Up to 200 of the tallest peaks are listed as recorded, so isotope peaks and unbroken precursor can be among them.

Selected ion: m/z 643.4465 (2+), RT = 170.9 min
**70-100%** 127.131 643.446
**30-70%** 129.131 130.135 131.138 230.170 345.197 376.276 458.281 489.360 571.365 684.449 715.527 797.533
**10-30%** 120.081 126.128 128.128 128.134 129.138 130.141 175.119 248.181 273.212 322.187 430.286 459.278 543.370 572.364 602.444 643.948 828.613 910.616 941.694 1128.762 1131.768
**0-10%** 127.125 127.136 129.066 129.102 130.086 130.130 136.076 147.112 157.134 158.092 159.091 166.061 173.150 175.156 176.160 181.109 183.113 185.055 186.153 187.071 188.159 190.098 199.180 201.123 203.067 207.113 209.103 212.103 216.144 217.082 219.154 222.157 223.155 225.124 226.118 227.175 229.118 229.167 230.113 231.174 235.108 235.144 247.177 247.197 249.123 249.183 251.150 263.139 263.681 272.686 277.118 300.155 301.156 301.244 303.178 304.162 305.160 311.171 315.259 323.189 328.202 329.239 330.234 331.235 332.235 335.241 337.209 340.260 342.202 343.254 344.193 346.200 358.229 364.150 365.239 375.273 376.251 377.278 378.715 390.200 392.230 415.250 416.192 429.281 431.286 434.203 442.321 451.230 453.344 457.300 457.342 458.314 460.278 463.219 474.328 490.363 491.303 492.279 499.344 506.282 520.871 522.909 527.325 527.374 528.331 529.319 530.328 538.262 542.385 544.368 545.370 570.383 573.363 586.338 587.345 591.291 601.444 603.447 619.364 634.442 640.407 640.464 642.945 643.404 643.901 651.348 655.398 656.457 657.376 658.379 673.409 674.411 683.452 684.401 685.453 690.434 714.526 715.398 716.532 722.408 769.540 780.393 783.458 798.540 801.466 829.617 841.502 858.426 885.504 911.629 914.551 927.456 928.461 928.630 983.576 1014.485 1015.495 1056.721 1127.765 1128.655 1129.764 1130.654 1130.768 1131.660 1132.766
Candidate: [TMT6plex]-DLILLIK[TMT6plex] (prob. 0.35) or [TMT6plex]-DILLILK[TMT6plex] (prob. 0.30) or [TMT6plex]-DLLLLLK[TMT6plex] (prob. 0.30)
The sequence fits with Ile and with Leu.
Interpreted peaks (top candidate): 126.128 (tag reporter); 127.125 (tag reporter); 127.131 (tag reporter); 127.136 (tag reporter); 128.128 (tag reporter); 128.134 (tag reporter); 129.131 (tag reporter); 129.138 (tag reporter); 130.130 (tag reporter); 130.135 (tag reporter); 130.141 (tag reporter); 131.138 (tag reporter); 199.180 (int(LI-CO)); 227.175 (int(LI)); 230.170 (cleaved tag); 231.174 (cleaved tag isotope); 340.260 (int(LIL)); 345.197 (b1); 346.200 (b1 isotope); 376.276 (y1); 377.278 (y1 isotope); 430.286 (a2); 431.286 (a2 isotope); 453.344 (int(LILL)); 458.281 (b2); 489.360 (y2); 490.363 (y2 isotope); 543.370 (a3); 571.365 (b3); 572.364 (b3 isotope); 573.363 (b3 2nd isotope); 602.444 (y3); 603.447 (y3 isotope); 634.442 (precursor-H2O 2+); 643.446 (precursor 2+); 643.948 (precursor 2+ isotope); 656.457 (a4); 684.449 (b4); 685.453 (b4 isotope); 715.527 (y4); 716.532 (y4 isotope); 769.540 (a5); 797.533 (b5); 798.540 (b5 isotope); 828.613 (y5); 829.617 (y5 isotope); 910.616 (b6); 941.694 (y6)

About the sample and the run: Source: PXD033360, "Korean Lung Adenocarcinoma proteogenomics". The analysed material came from Homo sapiens. Recorded for this sample: material: lung tissue; clinical group: never-smoker lung adenocarcinoma without EGFR or ALK alteration; extract: tryptic peptides, high-pH reversed-phase fraction, global proteome; fraction: 24. Protein digestion was performed with trypsin. The instrument was Q Exactive, and the fragmentation method was HCD.